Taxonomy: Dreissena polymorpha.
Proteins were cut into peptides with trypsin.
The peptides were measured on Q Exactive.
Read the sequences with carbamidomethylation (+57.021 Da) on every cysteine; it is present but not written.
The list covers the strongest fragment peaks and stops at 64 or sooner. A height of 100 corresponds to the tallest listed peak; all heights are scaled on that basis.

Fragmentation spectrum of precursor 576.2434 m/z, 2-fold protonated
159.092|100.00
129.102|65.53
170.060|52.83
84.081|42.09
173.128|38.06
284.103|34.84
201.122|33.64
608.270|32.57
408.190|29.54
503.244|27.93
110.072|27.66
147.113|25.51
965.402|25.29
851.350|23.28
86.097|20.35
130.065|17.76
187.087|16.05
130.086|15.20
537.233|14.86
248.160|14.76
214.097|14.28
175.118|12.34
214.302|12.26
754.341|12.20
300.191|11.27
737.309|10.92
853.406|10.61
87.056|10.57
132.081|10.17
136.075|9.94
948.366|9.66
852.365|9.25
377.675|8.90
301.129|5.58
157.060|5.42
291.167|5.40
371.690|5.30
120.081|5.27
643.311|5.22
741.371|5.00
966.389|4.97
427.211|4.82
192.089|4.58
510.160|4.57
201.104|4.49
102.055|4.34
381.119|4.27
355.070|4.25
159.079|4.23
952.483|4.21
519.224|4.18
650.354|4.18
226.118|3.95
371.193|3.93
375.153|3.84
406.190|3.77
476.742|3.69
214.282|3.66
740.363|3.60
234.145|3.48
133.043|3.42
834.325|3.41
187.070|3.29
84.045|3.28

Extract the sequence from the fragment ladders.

The precursor sits at m/z 576.2434 with charge 2+, so the neutral mass is 1150.472 Da.

y ions: C-terminus first, starting mass water plus a proton (19.018):
y1 147.113: +128.095 = K
y2 248.160: +101.047 = T
y3 408.190: +160.030 = C(+57.02)
y4 537.233: +129.043 = E
y5 608.270: +71.037 = A
y6 737.309: +129.039 = E
y7 851.350: +114.041 = N
y8 965.402: +114.052 = N
Final y -> MH+: 186.08 = W

Calculated mass 1150.471 Da; matched peptide WNNEAECTK.

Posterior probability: 0.99
Assignments:
| m/z | ion |
|---|---|
| 159.092 | immonium W |
| 129.102 | y1-H2O |
| 84.081 | immonium K-NH3 |
| 284.103 | b2-NH3 |
| 608.270 | y5 |
| 408.190 | y3 |
| 147.113 | y1 |
| 965.402 | y8 |
| 851.350 | y7 |
| 130.086 | y1-NH3 |
| 537.233 | y4 |
| 248.160 | y2 |
| 737.309 | y6 |
| 87.056 | immonium N |
| 948.366 | y8-NH3 |
| 301.129 | b2 |
| 102.055 | immonium E |
| 519.224 | y4-H2O |
| 133.043 | immonium C(cam) |
| 834.325 | y7-NH3 |
| 84.045 | immonium E-H2O |
Probably co-isolated: SIVVHNPDGSK (2+), giving b2 201.122, y2 234.145, y3 291.167, b3 300.191, y4 406.190, y5 503.244, y7 754.341, y9 952.483